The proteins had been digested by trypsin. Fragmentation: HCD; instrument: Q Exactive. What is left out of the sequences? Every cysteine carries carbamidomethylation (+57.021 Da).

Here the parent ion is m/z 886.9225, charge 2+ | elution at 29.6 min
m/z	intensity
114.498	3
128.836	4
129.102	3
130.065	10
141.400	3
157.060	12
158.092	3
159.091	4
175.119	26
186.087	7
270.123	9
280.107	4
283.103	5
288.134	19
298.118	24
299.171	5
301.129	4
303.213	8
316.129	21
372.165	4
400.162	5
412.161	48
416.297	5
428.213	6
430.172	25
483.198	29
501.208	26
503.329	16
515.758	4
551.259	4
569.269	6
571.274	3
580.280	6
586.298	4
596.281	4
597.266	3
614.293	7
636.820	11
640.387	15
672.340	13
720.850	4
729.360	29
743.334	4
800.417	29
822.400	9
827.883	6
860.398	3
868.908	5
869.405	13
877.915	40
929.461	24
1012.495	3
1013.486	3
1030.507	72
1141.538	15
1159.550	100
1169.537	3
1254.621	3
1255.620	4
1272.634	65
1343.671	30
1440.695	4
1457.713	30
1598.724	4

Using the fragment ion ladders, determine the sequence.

Neutral mass 1771.830 Da (precursor m/z 886.9225, 2+).

y series read C-terminus first; origin at water plus a proton (19.018):
y1 175.119: +156.101 = R
y2 303.213: +128.094 = K
y3 416.297: +113.084 = L/I
y4 503.329: +87.032 = S
y5 640.387: +137.058 = H
y6 800.417: +160.030 = C(+57.02)
y7 929.461: +129.044 = E
y8 1030.507: +101.046 = T
y9 1159.550: +129.043 = E
y10 1272.634: +113.084 = L/I
y11 1343.671: +71.037 = A
y12 1457.713: +114.042 = N
Mass difference, last y ion to MH+: 315.12 = a mass that would fit E + W

b ions in order from the N-terminus, measured from a proton (1.007):
b2 316.129: +315.122 = a mass that would fit E + W
b3 430.172: +114.043 = N
b4 501.208: +71.036 = A
b5 614.293: +113.085 = L/I
b6 743.334: +129.041 = E
b? 1598.724: +855.390 = an unread stretch
Taking water and the last b ion from MH+ leaves 156.10 = R

Partial sequence: [gap 315.122]NALETECHSLKR. Read L as L or I.

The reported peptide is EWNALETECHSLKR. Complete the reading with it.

315.122 Da is EW, whose residues add up to 315.122.
Peptide mass: 1771.831 Da (calculated).

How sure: very strong
Marked peaks: y(1)-NH3 at 158.092; immonium W at 159.091; y(1) at 175.119; internal NA at 186.087; a(2) at 288.134; b(2)-H2O at 298.118; internal NAL at 299.171; internal WN at 301.129; y(2) at 303.213; b(2) at 316.129; internal WNA at 372.165; b(3)-H2O at 412.161; y(3) at 416.297; internal NALE at 428.213; b(3) at 430.172; b(4)-H2O at 483.198; b(4) at 501.208; y(4) at 503.329; y(8)++ at 515.758; y(9)-H2O++ at 571.274; y(9)++ at 580.280; a(5) at 586.298; b(5)-H2O at 596.281; b(5)-NH3 at 597.266; b(5) at 614.293; y(10)++ at 636.820; y(5) at 640.387; y(11)++ at 672.340; y(12)-NH3++ at 720.850; y(12)++ at 729.360; b(6) at 743.334; y(6) at 800.417; y(13)++ at 822.400; precursor-H2O++ at 877.915; y(7) at 929.461; y(8)-H2O at 1012.495; y(8)-NH3 at 1013.486; y(8) at 1030.507; y(9)-H2O at 1141.538; y(9) at 1159.550; y(10)-H2O at 1254.621; y(10)-H2O isotope at 1255.620; y(10) at 1272.634; y(11) at 1343.671; y(12)-NH3 at 1440.695; y(12) at 1457.713; b(13) at 1598.724